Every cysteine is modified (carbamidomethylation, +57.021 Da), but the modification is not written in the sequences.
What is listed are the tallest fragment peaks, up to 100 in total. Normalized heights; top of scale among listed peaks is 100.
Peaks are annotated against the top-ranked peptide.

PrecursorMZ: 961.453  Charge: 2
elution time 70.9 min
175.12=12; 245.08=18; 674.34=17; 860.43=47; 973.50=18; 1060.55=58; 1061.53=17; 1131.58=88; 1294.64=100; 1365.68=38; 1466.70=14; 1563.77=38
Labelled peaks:
1294.64 y10
1131.58 y9
1060.55 y8
860.43 y6
1365.68 y11
1563.77 y13
245.08 b2
973.50 y7
674.34 y5
175.12 y1
Candidates, best first:
  DENPTAYASLWEQLER - 0.99
Modified residues: none
Calculated mass: 1920.8854 Da
Intensity explained: 93%
Bonds covered: 10 of 15
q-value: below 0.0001
Organism: Brucella abortus
Observed mass: 1920.891 Da

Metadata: The sample under study is from Brucella abortus. Cleavage enzyme: trypsin. Run on Q Exactive.